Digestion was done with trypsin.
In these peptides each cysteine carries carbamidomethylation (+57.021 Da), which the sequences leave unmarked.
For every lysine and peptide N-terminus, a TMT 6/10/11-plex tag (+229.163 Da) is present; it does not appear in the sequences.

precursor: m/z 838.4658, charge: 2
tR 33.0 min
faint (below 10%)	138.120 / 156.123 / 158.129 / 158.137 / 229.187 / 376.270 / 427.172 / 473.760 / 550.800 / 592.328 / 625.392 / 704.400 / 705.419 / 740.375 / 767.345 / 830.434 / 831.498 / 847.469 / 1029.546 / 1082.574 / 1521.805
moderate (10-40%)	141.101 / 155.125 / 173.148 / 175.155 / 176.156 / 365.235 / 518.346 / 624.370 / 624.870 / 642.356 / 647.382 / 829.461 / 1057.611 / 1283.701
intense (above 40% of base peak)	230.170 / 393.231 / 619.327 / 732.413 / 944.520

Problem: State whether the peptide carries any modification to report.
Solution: None to report.

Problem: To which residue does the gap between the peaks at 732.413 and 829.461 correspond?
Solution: With a residue mass of 97.053, proline (P) matches the gap of 97.048.

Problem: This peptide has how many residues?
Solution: A total of 11 residues.

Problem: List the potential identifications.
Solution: YPELPAEEAAK
Confidence: confident, 99%

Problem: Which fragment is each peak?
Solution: 376.27 [y1], 518.35 [y3], 647.38 [y4], 847.47 [y6], 944.52 [y7], 1057.61 [y8], 1283.70 [y10], 642.36 [y10^2], 393.23 [b1], 619.33 [b3], 732.41 [b4], 829.46 [b5], 1029.55 [b7], 830.43 [y6-17], 365.24 [a1], 230.17 [tag ion]

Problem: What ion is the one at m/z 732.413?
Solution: At m/z 732.413 the ion is b4, which denotes the first 4 residues (YPEL), charge 1+.

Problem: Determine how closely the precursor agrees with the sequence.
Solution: We calculate m/z 838.4690, so the error is -3.8 ppm.

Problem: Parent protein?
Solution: YchJ-like middle NTF2-like domain-containing protein (HaLaN_28021, A0A6A0ABE3, Haematococcus lacustris), residues 159 to 169.

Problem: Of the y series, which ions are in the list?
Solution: y1, y3, y4, y6, y7, y8 and y10.